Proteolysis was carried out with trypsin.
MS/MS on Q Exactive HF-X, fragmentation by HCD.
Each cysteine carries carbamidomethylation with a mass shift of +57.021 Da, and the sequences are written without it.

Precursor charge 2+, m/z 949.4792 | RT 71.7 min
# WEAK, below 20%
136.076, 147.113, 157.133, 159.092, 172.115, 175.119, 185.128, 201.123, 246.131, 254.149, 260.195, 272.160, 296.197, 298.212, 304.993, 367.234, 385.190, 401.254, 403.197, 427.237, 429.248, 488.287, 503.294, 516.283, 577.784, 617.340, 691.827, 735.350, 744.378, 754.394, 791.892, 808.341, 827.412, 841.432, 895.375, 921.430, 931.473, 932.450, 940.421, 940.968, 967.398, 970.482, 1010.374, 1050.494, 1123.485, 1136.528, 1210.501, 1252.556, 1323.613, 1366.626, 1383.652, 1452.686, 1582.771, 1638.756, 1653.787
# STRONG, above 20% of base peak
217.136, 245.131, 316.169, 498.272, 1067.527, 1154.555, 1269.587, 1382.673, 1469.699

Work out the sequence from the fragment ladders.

The precursor at m/z 949.4792, charge 2+, has a neutral mass of 1896.944 Da.

Here is the y series, read from the C-terminus and starting from water plus a proton (19.018):
y1 147.113: +128.095 = K
y2 260.195: +113.082 = L/I
y4 503.294: +243.099 = perhaps D + Q, or E + N, or G + W (order unknown)
y5 617.340: +114.046 = N
y6 754.394: +137.054 = H
y7 841.432: +87.038 = S
y8 970.482: +129.050 = E
y9 1067.527: +97.045 = P
y10 1154.555: +87.028 = S
y11 1269.587: +115.032 = D
y12 1382.673: +113.086 = L/I
y13 1469.699: +87.026 = S
y14 1582.771: +113.072 = L/I
Intact peptide (MH+) less the final y ion: 315.18 = a gap that this step does not resolve

b series, N-terminal residue first, counted from a proton (1.007):
b2 245.131: +244.124 = perhaps F + P, or L/I + M (order unknown)
b3 316.169: +71.038 = A
b4 429.248: +113.079 = L/I
b5 516.283: +87.035 = S
b 1452.686: +936.403 = a gap that this step does not resolve
b 1638.756: +186.070 = W
Remaining mass between the last b ion and MH+ - H2O: 241.18 = perhaps K + L/I (order unknown)

b 1452.686 plus y 503.294 differs from the neutral mass plus two protons by 57.02 = G

Result: [244.124]ALSLDSPESHNGWLK, incomplete where a mass is shown. Leu and Ile weigh the same, so both are written L.

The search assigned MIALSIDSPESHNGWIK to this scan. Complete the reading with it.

MI weighs 244.125, for the gap of 244.124.
Its calculated mass is 1896.940 Da, and the precursor gives 1896.944.

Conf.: 99%
Annotated peaks:
y1: 147.113
int IA-28: 157.133
W immonium: 159.092
int IA: 185.128
int LS: 201.123
a2: 217.136
b2: 245.131
int ALS-18: 254.149
y2: 260.195
int ALS: 272.160
int IAL: 298.212
b3: 316.169
a4: 401.254
b4: 429.248
a5: 488.287
b5-18: 498.272
y4: 503.294
b5: 516.283
y10(2+): 577.784
y5: 617.340
y12(2+): 691.827
y13(2+): 735.350
y6: 754.394
y14(2+): 791.892
y15(2+): 827.412
y7: 841.432
parent-17(2+): 940.968
y8: 970.482
y9-17: 1050.494
y9: 1067.527
y10-18: 1136.528
y10: 1154.555
y11-17: 1252.556
y11: 1269.587
y12: 1382.673
b14: 1452.686
y13: 1469.699
y14: 1582.771
b15: 1638.756